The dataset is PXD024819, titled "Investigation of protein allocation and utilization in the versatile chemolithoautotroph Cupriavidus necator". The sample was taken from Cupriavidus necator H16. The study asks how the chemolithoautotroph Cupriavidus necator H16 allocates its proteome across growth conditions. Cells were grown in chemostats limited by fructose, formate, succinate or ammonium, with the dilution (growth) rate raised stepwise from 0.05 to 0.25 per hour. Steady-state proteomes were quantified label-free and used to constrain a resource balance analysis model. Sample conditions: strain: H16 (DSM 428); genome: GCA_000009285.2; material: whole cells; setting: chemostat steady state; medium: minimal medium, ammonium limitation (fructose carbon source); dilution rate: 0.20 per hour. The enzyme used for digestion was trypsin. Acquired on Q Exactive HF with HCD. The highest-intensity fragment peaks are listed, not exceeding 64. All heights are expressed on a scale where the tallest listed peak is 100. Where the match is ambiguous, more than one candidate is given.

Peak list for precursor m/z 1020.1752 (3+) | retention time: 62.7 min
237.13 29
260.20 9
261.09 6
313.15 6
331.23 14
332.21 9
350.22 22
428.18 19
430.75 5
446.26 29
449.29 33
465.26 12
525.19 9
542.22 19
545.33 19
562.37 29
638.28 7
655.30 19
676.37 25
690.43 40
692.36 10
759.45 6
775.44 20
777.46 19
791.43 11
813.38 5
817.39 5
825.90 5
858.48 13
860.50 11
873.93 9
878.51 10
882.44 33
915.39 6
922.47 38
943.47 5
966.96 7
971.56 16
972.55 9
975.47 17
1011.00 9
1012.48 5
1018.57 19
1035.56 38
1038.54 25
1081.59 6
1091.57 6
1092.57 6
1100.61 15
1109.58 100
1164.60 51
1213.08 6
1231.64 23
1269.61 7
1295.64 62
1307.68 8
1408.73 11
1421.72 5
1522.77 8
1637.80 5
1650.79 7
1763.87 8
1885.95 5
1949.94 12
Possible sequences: {"HVIVLQSTC(+57.02)APTNDNLMELM(+15.99)VMVDALK": "favoured, 80%", "HVIVLQSTC(+57.02)APTNDNLMELMVM(+15.99)VDALK": "outside chance, 20%"}
The peaks do not settle the modification site.
Taxon: Cupriavidus necator | Neutral mass: 3057.504 Da
Fragment assignments for the leading candidate:
- 1109.58: b10
- 1295.64: y11
- 1164.60: y10
- 690.43: b6
- 1035.56: y9
- 922.47: y8
- 882.44: b16²⁺
- 449.29: b4
- 237.13: b2
- 562.37: b5
- 446.26: y4
- 1038.54: b9
- 676.37: y6
- 1231.64: y11-CH4SO
- 350.22: b3
- 775.44: y7
- 542.22: int PTNDN
- 428.18: int PTND
- 655.30: int PTNDNL
- 545.33: y5
- 777.46: b7
- 975.47: y17²⁺
- 971.56: y9-CH4SO
- 1100.61: y10-CH4SO
- 331.23: y3
- 858.48: y8-CH4SO
- 1949.94: y17
- 860.50: b8-H2O
- 1408.73: y12
- 878.51: b8
- 332.21: b3-H2O
- 260.20: y2
- 1011.00: y18²⁺
- 873.93: b16-NH3²⁺
- 1763.87: b16
- 1522.77: y13
- 1307.68: b12
- 966.96: y17-NH3²⁺
- 1650.79: b15
- 1081.59: a10
- 261.09: int ME
- 1092.57: b10-H2O M+1
- 759.45: b7-H2O
- 313.15: int PTN
- 1091.57: b10-H2O
- 1637.80: y14
- 943.47: y17-CH4SO²⁺
- 430.75: b8-H2O²⁺
- 825.90: b15²⁺
- 1885.95: y17-CH4SO
- 817.39: b15-NH3²⁺
- 1421.72: b13
- 1012.48: b18²⁺